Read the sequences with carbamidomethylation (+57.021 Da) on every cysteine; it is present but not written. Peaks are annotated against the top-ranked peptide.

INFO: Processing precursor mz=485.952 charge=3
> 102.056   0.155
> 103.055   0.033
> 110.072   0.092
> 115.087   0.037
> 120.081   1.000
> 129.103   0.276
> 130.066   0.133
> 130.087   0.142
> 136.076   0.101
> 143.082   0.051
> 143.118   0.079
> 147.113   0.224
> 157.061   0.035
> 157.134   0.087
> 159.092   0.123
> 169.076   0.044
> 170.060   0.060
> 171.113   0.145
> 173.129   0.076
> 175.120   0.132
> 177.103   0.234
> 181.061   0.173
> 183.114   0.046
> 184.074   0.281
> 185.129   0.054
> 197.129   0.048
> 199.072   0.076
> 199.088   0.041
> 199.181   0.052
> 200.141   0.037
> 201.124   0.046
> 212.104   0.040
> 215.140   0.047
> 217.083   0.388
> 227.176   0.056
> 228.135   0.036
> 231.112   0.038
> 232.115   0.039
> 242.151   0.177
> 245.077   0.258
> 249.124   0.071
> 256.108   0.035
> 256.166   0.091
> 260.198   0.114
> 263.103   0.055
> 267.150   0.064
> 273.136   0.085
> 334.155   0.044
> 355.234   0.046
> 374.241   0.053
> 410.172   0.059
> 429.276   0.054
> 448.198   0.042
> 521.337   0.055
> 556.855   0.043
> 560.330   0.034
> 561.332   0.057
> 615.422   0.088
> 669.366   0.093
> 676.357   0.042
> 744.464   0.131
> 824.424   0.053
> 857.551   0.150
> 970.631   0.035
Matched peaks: 217.083 (a2), 129.103 (y1-18), 245.077 (b2), 147.113 (y1), 242.151 (int(VAA)), 102.056 (imm. E), 857.551 (y7), 130.087 (y1-17), 744.464 (y6), 260.198 (y2), 256.166 (int(AAL)), 615.422 (y5), 521.337 (y9(2+)), 429.276 (y7(2+)), 374.241 (y3), 355.234 (int(VAAL)), 556.855 (y10(2+)), 970.631 (y8)
Rank 1: DEVAALLEKLNLK
Confidence: secure
Modifications: none; Formula: C65H114N16O21; Monoisotopic mass: 1454.8344 Da; Bond coverage: 10 of 12; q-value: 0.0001; Protein match: Elongation factor 2 (cot-3, Q96X45); Location: 295-307; Species: Neurospora crassa; Order not shown by the fragments: D1-E2, K9-L10

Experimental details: Source species: Neurospora crassa. Experimental condition: strain: FGSC 2489; genotype: wild type; medium: Vogel's salts, pre-grown on 2% sucrose; treatment: D-xylose; dose: 2 mM; time: 2 minute. Proteins were cut into peptides with trypsin. Data were collected on Q Exactive.